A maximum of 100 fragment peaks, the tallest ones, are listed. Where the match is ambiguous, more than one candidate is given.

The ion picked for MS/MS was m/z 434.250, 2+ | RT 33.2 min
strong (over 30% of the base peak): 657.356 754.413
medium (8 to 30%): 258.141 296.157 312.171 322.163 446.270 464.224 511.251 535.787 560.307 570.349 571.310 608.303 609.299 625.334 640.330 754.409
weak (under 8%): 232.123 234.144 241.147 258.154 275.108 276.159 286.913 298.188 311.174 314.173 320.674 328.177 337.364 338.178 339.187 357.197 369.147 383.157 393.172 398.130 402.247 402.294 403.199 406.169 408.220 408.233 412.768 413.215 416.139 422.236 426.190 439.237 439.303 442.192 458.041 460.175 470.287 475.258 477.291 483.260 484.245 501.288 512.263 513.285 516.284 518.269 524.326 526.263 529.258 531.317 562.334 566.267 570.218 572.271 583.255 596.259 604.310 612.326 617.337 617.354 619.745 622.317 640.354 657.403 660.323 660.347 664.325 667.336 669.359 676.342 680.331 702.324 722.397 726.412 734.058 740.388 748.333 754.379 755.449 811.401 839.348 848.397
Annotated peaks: 276.159 [y2 +EK] | 560.307 [y5 +NVA] | 657.356 [y6 +P] | 754.409 [y7 +P] | 422.236 [b4] | 258.141 [y2-H2O] | 640.330 [y6-NH3] | 320.674 [y6-NH3^2+] | 511.251 [int(PNVAE)] | 608.303 [int(PPNVAE)]
Peptide call: LPPNVAEK
Reliability: very high
Calculated mass: 866.4862 Da
Bond coverage: 5 of 7
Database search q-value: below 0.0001
Protein match: Calnexin homolog (cal1, P36581)
Taxon: Schizosaccharomyces pombe

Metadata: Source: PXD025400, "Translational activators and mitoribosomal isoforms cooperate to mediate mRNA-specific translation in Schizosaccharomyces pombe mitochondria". Sample: Schizosaccharomyces pombe 927. Sample conditions: material: mitochondria; extract: anti-cMyc immunoprecipitate. The peptides result from digestion with trypsin. Source instrument: timsTOF Pro.